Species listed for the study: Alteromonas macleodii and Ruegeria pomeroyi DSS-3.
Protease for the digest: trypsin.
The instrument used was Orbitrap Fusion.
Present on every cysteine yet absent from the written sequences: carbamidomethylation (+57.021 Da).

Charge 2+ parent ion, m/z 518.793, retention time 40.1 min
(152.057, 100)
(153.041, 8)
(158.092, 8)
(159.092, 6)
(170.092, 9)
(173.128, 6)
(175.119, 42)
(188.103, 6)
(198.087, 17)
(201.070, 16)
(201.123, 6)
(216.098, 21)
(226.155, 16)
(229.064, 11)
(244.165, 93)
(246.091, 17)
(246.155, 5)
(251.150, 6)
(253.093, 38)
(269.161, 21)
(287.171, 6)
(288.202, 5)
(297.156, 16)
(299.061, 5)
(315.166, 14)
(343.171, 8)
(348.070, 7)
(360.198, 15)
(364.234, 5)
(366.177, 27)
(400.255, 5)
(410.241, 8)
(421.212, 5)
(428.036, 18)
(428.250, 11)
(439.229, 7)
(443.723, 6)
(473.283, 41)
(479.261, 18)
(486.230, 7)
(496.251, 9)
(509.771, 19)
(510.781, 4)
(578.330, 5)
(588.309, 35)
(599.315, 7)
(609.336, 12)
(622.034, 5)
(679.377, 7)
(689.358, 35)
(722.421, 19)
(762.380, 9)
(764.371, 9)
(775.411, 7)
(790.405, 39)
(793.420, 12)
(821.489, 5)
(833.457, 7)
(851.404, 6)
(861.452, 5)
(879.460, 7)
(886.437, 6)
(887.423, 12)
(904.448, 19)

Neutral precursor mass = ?
With 1.00728 as the proton mass, (m/z − 1.00728) × 2 = 1035.571 Da.

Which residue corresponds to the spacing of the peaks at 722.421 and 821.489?
They sit 99.068 apart, and that matches valine (V) (residue mass 99.068).

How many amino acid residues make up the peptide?
Residue count: 10.

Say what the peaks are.
244.165 is y2 +PK | 496.251 is y4 +HD | 609.336 is y5 +I | 722.421 is y6 +I | 821.489 is y7 +V | 216.098 is b3 +GGT | 315.166 is b4 +V | 428.250 is b5 +I | 793.420 is b8 +IHD | 226.155 is y2-H2O | 198.087 is b3-H2O | 297.156 is b4-H2O | 410.241 is b5-H2O | 775.411 is b8-H2O | 188.103 is a3 | 287.171 is a4 | 400.255 is a5 | 364.234 is int(IIH) | 366.177 is int(IHD) | 479.261 is int(IIHD)

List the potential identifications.
GGTVIIHDPK - 99%
Apparently also in the isolation window: MNTTDINAR/2 at m/z 518.25, with 175.119 is y1 | 246.091 is b2 | 246.155 is y2 | 360.198 is y3 | 473.283 is y4 | 588.309 is y5 | 689.358 is y6 | 790.405 is y7 | 904.448 is y8